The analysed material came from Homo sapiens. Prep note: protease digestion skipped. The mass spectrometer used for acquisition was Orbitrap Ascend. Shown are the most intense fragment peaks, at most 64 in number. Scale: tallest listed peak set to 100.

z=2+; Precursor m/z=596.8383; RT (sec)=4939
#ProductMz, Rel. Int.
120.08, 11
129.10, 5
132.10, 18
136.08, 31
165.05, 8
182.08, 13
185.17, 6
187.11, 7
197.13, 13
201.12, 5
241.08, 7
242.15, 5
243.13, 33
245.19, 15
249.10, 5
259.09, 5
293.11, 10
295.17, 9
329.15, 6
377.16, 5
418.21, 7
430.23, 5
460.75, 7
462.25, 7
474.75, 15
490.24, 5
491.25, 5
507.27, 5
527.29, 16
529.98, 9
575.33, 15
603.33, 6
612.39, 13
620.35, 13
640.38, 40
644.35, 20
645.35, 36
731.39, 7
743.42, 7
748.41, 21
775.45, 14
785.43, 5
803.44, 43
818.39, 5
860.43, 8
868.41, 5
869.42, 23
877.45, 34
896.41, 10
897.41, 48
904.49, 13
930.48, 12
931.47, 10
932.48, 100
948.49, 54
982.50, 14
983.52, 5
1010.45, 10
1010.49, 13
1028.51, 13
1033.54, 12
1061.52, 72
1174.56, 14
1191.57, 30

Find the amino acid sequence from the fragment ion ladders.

Neutral mass 1191.662 Da (precursor m/z 596.8383, 2+).

b ladder (N-terminus first), start = proton (1.007):
b? 507.27: +506.26 = a gap, not read here
b? 620.35: +113.08 = L/I
b? 748.41: +128.06 = Q
b? 877.45: +129.04 = E
b? 948.49: +71.04 = A
From the final b ion to the whole peptide (MH+ minus water): 226.17 = tentatively L/I + L/I

Reading, N- to C-terminus: {506.26}LQEA{226.17} (unresolved stretches are given as masses). L = Leu or Ile.

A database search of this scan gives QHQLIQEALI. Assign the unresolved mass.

506.26 Da is QHQL, whose residues add up to 506.260.
226.17 Da is LI, whose residues add up to 226.168.
The peptide's calculated mass is 1191.661 Da.

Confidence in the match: very strong, 99%
Ions assigned:
ion	m/z
y1	132.10
y2	245.19
b2-NH3	249.10
int. QEA	329.15
b3-NH3	377.16
b7-H2O++	430.23
b8++	474.75
b4-NH3	490.24
b4	507.27
b5-NH3	603.33
b5	620.35
b6-NH3	731.39
b6	748.41
b7-NH3	860.43
b7	877.45
b8-H2O	930.48
b8-NH3	931.47
b8	948.49